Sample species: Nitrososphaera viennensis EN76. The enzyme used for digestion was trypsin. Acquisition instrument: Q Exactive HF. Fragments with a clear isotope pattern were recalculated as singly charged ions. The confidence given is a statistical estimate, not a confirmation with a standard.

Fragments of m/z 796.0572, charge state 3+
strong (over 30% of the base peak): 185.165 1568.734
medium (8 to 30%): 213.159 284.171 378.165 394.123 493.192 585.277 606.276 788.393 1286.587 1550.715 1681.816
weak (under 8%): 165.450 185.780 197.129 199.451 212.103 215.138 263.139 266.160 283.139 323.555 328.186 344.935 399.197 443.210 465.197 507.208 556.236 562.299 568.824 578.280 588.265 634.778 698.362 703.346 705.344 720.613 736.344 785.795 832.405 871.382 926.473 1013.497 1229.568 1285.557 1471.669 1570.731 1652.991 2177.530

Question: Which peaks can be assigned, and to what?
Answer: 1568.734 [y14]; 185.165 [a2]; 394.123 [internal-DDY]; 493.192 [internal-VDDY]; 1550.715 [y14-H2O]; 1681.816 [y15]; 606.276 [b5]; 213.159 [b2]; 1286.587 [y11]; 585.277 [y4]; 284.171 [y2]; 378.165 [internal-DYV]; 283.139 [internal-PGQ]; 1013.497 [y8]; 736.344 [y13²⁺]; 578.280 [a5]; 588.265 [b5-H2O]; 698.362 [y5]; 556.236 [internal-PGQGTD]; 328.186 [b3]; 399.197 [y3]; 443.210 [b4]; 1471.669 [y13]; 705.344 [b6]; 263.139 [internal-YV]; 266.160 [y2-H2O]; 926.473 [y7]; 1229.568 [y10]; 832.405 [y15-H2O²⁺]

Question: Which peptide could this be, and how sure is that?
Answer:
#1 LVDDYVIPGQGTDSEVLWDHK, high

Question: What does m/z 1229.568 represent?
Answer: m/z 1229.568 is identified as y10, representing the last 10 residues (TDSEVLWDHK), charge 1+.